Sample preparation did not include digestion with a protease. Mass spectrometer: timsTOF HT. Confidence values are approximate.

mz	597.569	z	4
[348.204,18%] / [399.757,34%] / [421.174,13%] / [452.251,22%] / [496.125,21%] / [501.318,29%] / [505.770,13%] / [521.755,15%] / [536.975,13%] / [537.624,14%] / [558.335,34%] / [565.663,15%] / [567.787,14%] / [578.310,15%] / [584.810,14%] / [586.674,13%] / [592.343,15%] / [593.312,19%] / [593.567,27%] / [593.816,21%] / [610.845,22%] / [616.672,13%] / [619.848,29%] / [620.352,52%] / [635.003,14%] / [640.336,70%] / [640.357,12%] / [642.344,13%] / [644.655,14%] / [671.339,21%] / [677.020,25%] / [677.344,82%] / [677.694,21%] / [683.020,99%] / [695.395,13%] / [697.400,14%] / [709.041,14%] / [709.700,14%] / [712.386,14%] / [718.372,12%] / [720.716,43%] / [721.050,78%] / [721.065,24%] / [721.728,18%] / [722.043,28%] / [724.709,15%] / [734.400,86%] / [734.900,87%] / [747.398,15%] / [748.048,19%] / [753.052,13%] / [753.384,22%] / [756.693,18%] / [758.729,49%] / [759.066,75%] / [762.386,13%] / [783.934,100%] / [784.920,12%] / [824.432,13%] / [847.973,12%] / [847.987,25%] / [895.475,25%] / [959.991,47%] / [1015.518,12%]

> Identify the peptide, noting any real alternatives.
LNLQEYQSKKLMSEHGVRVQ
Estimated confidence: 99%

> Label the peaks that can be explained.
348.204: y6^2, 421.174: int. QEY, 452.251: b4-NH3, 501.318: y4, 521.755: y9^2, 558.335: y5, 578.310: y10^2, 593.312: p-NH3^4, 593.567: p-NH3^4 M+1, 593.816: p-NH3^4 M+2, 640.336: y16^3, 642.344: y11^2, 683.020: y17^3, 695.395: y6, 697.400: y12-H2O^2, 720.716: y18^3, 721.050: y18^3 M+1, 758.729: y19^3, 759.066: y19^3 M+1, 824.432: y7, 895.475: y15^2, 959.991: y16^2, 1015.518: y17-NH3^2